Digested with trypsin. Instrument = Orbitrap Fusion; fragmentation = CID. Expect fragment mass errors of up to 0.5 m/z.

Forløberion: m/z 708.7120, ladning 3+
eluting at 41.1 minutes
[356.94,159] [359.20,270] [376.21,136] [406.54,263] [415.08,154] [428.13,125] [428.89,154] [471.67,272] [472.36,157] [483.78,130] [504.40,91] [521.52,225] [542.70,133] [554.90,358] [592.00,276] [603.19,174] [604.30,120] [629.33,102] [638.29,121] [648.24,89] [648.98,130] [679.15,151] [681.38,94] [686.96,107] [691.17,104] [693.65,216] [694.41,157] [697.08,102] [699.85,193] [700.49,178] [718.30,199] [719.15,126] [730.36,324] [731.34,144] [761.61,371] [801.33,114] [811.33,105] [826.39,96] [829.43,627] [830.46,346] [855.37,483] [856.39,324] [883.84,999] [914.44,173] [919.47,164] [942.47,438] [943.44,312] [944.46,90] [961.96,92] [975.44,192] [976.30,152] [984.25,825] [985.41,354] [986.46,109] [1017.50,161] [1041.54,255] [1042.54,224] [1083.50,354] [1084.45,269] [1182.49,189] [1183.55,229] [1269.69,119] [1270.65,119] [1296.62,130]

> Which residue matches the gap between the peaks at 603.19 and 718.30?
The two peaks differ by 115.11; this matches aspartate (D), residue mass 115.03.

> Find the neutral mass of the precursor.
2123.114 Da, obtained as 3 × (m/z − 1.00728).

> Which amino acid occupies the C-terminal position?
R, that is, arginine.

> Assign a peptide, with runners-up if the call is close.
1. [TMT6plex]-DLGNTVIVVEHDEDAIR 0.99

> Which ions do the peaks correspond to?
359.20 [y3], 603.19 [y5], 718.30 [y6], 855.37 [y7], 428.13 [y7^2], 1083.50 [y9], 542.70 [y9^2], 1182.49 [y10], 592.00 [y10^2], 648.24 [y11^2], 629.33 [b4], 730.36 [b5], 829.43 [b6], 942.47 [b7], 1041.54 [b8], 521.52 [b8^2], 1269.69 [b10], 761.61 [b12^2], 826.39 [b13^2], 883.84 [b14^2], 975.44 [b16^2], 731.34 [b5 13C], 830.46 [b6 13C], 856.39 [y7 13C], 943.44 [b7 13C], 1084.45 [y9 13C], 1270.65 [b10 13C]

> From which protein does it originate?
UvrABC system protein A (uvrA, Q8X5U9), residues 536 to 552.

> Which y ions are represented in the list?
y3, y5, y6, y7, y9, y10 and y11.

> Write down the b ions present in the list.
b4, b5, b6, b7, b8, b10, b12, b13, b14 and b16.

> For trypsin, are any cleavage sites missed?
Zero.